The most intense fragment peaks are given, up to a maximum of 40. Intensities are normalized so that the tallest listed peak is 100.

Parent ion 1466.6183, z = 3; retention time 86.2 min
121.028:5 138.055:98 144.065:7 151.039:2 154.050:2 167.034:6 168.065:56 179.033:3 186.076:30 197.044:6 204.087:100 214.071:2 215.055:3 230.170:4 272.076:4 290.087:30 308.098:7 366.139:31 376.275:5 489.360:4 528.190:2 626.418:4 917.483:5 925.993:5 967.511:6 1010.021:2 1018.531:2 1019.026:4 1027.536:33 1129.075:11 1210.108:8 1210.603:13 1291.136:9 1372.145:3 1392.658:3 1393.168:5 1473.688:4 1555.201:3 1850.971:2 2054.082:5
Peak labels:
y1 376.275
y2 489.360
y3 626.418
HexNAc fragment 138.055
HexNAc fragment 144.065
HexNAc-2H2O 168.065
HexNAc-H2O 186.076
HexNAc 204.087
NeuGc-H2O 290.087
NeuGc 308.098
HexHexNAc 366.139
Hex2HexNAc 528.190
Y0++ 925.993
Y1++ 1027.536
Y2++ 1129.075
Y3++ 1210.108
Y4++ 1291.136
Y5++ 1372.145
Y0 1850.971
Y1 2054.082
intact tag 230.170
Y3++ 13C 1210.603
Putative peptide: (tmt)-NENFNFTEHLK(tmt) with an N-glycan of about 2545 Da, composition not settled, taking the precursor as the M+2 isotope peak, probability 90%
Neutral mass: 4396.833 Da

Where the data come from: Sample species: Bos taurus. Experimental condition: material: serum; time: 12-24 h after calving; mixed groups: retained placenta and physiologic puerperium samples plus pooled internal standard. For digestion, trypsin was used. Measured on Q Exactive.